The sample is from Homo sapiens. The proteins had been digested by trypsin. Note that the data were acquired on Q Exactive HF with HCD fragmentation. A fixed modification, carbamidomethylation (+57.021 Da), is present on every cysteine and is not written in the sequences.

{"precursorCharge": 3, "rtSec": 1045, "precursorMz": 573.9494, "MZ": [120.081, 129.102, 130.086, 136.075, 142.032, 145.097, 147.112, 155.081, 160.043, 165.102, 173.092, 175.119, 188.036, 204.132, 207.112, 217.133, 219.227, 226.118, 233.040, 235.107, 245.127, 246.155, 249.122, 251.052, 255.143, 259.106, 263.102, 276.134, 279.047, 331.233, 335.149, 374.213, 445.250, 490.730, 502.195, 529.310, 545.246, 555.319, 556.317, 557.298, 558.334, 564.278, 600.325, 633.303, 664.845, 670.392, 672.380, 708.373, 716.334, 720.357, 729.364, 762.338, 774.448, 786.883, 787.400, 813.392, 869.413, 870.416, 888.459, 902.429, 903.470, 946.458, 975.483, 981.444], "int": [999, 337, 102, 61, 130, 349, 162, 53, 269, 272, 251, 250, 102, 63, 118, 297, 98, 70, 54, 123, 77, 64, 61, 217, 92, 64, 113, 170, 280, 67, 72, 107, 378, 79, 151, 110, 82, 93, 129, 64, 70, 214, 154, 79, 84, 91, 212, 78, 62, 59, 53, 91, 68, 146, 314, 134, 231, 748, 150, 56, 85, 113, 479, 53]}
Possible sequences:
* FDEETAN(deam)NKGGKGPVR, 40%
* FDEETANN(deam)KGGKGPVR, 40%
Neutral mass: 1718.826 Da
Ions assigned (best match): 175.119: y1 | 670.392: y7 | 600.325: y12++ | 664.845: y13++ | 729.364: y14++ | 786.883: y15++ | 263.102: b2 | 720.357: y14-H2O++ | 235.107: a2 | 120.081: immonium F